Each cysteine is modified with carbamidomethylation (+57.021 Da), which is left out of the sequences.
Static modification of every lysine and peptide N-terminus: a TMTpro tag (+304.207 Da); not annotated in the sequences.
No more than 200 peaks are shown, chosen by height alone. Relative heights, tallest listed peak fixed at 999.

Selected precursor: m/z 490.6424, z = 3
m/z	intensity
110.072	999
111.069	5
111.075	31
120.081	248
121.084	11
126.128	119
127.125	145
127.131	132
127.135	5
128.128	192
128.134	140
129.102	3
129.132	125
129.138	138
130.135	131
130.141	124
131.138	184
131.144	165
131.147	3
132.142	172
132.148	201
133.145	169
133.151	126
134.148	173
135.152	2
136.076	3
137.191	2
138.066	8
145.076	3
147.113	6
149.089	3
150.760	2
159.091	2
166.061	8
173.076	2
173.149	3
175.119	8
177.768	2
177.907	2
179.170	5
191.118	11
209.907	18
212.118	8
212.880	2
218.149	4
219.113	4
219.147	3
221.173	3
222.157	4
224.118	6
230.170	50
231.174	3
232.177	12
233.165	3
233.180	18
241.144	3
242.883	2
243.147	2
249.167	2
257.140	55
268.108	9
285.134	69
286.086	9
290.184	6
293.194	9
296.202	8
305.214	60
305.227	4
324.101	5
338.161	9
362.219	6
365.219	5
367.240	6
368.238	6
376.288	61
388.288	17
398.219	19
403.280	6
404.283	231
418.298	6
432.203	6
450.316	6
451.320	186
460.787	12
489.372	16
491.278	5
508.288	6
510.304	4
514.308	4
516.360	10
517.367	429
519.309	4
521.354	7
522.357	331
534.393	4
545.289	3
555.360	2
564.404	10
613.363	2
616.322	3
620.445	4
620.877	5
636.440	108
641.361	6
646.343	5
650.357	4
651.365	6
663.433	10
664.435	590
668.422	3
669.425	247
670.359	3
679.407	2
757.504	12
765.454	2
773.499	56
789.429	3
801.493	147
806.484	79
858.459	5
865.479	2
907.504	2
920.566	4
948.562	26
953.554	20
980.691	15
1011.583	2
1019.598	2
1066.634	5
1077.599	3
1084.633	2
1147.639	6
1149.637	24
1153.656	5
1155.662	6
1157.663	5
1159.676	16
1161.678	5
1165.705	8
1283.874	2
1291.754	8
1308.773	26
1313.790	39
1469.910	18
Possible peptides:
- VLFHFAK: 99%
Chemical formula: C60[13C]14H114N12[15N]4O14; Calculated mass: 1468.9052 Da; Precursor error: +0.1 ppm; Matched intensity: 91%; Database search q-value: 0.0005; Neutral mass: 1468.905 Da; Order taken from the database: none
Annotation:
imm H 110.072
imm H M+1 111.075
imm F 120.081
imm F M+1 121.084
reporter 126.128
reporter 127.125
reporter 127.131
reporter 127.135
reporter 128.128
reporter 128.134
reporter 129.132
reporter 129.138
reporter 130.135
reporter 130.141
reporter 131.138
reporter 131.144
reporter 131.147
reporter 132.142
reporter 132.148
reporter 133.145
reporter 133.151
reporter 134.148
reporter 135.152
int FA-CO 191.118
int FA 219.113
int FH-CO 257.140
int FH 285.134
tag ion 305.214
a1 376.288
int LFH 398.219
b1 404.283
int FHF 432.203
y1 451.320
b6^2 510.304
b2 517.367
y2 522.357
int LFHF 545.289
a3 636.440
b3 664.435
y3 669.425
a4 773.499
b4 801.493
y4 806.484
a5 920.566
b5 948.562
y5 953.554
b6 1019.598
y6 1066.634
precursor 1469.910

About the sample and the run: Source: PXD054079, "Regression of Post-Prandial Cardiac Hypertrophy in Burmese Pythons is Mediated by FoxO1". The sample analysed here came from Python bivittatus. Sample conditions: material: heart ventricle tissue; mixed: pooled feeding timepoints (TMT multiplex). The proteins had been digested by trypsin. Spectrometer: Q Exactive HF-X. Fragment peaks have been charge-reduced to 1+ wherever their charge could be determined.